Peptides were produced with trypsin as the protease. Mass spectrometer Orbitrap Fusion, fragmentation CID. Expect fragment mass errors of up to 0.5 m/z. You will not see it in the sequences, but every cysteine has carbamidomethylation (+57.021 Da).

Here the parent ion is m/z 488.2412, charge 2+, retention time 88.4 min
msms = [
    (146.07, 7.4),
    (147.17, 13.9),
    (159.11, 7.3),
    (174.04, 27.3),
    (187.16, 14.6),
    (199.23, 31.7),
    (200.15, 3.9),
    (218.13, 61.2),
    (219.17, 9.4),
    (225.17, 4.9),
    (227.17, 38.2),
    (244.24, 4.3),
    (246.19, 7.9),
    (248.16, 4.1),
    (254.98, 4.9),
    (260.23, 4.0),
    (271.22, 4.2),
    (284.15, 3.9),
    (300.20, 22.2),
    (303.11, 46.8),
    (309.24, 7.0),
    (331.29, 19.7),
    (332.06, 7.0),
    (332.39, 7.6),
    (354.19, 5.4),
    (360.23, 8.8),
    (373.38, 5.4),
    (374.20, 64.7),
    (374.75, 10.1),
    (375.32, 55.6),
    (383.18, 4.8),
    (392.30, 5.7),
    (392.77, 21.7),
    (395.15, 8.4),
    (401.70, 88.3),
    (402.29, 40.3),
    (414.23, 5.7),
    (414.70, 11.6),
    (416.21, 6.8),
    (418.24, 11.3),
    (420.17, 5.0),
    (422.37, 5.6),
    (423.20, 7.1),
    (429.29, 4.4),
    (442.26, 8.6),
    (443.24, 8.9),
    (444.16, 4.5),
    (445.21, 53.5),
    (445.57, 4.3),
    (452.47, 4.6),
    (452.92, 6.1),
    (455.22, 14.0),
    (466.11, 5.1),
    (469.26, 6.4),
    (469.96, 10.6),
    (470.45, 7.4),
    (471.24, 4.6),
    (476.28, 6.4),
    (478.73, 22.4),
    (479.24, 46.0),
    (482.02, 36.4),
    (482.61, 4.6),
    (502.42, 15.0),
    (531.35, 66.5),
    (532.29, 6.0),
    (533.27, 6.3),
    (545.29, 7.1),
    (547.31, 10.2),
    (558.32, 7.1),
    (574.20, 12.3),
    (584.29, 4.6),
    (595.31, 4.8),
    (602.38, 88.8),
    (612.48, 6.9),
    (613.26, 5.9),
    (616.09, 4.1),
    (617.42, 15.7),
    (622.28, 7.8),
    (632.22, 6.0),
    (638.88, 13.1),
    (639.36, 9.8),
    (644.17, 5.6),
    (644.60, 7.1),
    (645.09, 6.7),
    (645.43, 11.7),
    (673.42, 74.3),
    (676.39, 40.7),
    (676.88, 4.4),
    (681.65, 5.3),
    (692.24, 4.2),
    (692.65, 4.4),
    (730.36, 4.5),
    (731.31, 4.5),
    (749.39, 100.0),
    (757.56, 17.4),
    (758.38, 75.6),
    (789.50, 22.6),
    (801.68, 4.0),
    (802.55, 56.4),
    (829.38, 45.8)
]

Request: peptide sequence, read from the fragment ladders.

The neutral mass is 974.468 Da for the 2+ precursor at m/z 488.2412.

y ladder as read from the C-terminus, with water plus a proton (19.018) as the base:
y1 147.17: +128.15 = K/Q
y2 218.13: +70.96 = A
y3 331.29: +113.16 = L/I
y4 402.29: +71.00 = A
y5 531.35: +129.06 = E
y6 602.38: +71.03 = A
y7 673.42: +71.04 = A
y8 802.55: +129.13 = E
The whole peptide (MH+) lies 172.93 above the last y ion, matching a gap (residues unknown)

b ladder, read from the N-terminal end, beginning with a proton (1.007):
b 174.04: +173.03 = a gap (residues unknown)
b 303.11: +129.07 = E
b 374.20: +71.09 = A
b 445.21: +71.01 = A
b 574.20: +128.99 = E
b 758.38: +184.18 = perhaps A + L/I, or P + S (order unknown)
b 829.38: +71.00 = A
Between the last b ion and the whole peptide (MH+ - H2O): 128.08 = K/Q

Sequence with mass gaps: <173.03>EAAEALA(K/Q). I and L are not distinguished.

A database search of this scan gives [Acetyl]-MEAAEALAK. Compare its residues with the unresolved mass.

173.03 Da is [Acetyl]-M, whose residues add up to 173.051.
Peptide mass: 974.474 Da (calculated).

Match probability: 0.99
Labelled peaks: a1 at 146.07; y1 at 147.17; b1 at 174.04; y2 at 218.13; b2 at 303.11; y3 at 331.29; b3 at 374.20; y8²⁺ at 401.70; y4 at 402.29; b4 at 445.21; precursor-H2O²⁺ at 479.24; y5 at 531.35; y5 isotope at 532.29; b5 at 574.20; y6 at 602.38; y7 at 673.42; b7 at 758.38; y8 at 802.55; b8 at 829.38